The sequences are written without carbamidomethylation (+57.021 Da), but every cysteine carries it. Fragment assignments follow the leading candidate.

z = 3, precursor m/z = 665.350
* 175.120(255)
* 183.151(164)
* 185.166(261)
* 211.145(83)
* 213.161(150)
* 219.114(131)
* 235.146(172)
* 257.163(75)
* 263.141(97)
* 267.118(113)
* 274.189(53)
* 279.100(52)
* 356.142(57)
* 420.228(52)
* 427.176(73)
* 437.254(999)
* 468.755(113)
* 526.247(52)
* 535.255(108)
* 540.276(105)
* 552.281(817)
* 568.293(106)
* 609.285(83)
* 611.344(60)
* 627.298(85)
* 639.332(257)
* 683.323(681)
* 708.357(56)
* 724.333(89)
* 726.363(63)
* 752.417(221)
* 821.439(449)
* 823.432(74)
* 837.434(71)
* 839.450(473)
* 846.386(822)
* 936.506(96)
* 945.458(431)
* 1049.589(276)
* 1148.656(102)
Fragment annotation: 175.120 is y1, 274.189 is y2, 437.254 is y3, 552.281 is y4, 683.323 is y5, 846.386 is y6, 945.458 is y7, 213.161 is b2, 568.293 is b5, 639.332 is b6, 752.417 is b7, 839.450 is b8, 420.228 is b8(2+), 936.506 is b9, 468.755 is b9(2+), 1049.589 is b10, 1148.656 is b11, 257.163 is y2-17, 535.255 is y4-17, 821.439 is b8-18, 185.166 is a2, 183.151 is int. PI-28, 211.145 is int. PI, 235.146 is int. VY-28, 263.141 is int. VY, 279.100 is int. N[Deamidated]Y, 356.142 is int. SMH, 427.176 is int. SMHA
Possible identities:
  IVSMHALSPIVYMN[Deamidated]YVR, 99%
Chemical formula: C91H144N22O24S2
Theoretical neutral mass: 1993.0165 Da
Matched intensity: 88%
Bonds covered: 13 of 16
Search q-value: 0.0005
Source protein: Egg-specific protein (693022, Q17219)
Location: 348-364
Protein's organism: Bombyx mori

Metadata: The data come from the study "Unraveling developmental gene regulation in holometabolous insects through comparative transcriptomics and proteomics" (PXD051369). The biological source of the sample is Bombyx mori. Conditions of this sample: material: whole animal; time: egg, freshly laid (white); stage: egg. The peptides result from digestion with trypsin. Acquisition details: instrument Orbitrap Exploris 480, fragmentation HCD.